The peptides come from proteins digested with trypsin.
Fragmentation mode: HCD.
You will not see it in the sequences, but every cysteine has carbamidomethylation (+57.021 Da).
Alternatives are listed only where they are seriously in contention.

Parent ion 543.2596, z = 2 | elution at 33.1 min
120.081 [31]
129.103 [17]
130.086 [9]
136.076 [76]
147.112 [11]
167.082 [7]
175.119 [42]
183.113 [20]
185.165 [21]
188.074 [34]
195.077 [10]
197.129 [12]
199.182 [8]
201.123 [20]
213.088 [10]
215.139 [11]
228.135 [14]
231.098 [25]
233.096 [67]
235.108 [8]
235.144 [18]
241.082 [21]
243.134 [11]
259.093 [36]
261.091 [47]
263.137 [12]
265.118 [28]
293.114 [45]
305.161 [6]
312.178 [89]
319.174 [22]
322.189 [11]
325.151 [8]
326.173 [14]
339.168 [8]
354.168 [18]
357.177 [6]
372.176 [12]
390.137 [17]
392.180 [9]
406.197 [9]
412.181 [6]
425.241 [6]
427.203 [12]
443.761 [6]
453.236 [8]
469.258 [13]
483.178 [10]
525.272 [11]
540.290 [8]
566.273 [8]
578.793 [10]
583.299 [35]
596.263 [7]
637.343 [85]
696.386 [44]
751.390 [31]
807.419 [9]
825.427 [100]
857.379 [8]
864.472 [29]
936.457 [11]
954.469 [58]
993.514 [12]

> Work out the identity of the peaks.
* 120.081 = immonium F
* 175.119 = y1
* 233.096 = a2
* 261.091 = b2
* 305.161 = y2-NH3
* 322.189 = y2
* 339.168 = internal ELN-H2O
* 357.177 = internal ELN
* 390.137 = b3
* 469.258 = y3
* 566.273 = y4-NH3
* 583.299 = y4
* 696.386 = y5
* 807.419 = y6-H2O
* 825.427 = y6
* 936.457 = y7-H2O
* 954.469 = y7

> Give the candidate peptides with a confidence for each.
1. MEELNFFR - 0.99
Further peaks fit a co-eluting peptide: EELVYELNPLDHR/3 at m/z 542.94, with b2 259.093, y2 312.178, b3 372.176, y3 427.203, y4 540.290, y5 637.343, y6 751.390, y7 864.472, y8 993.514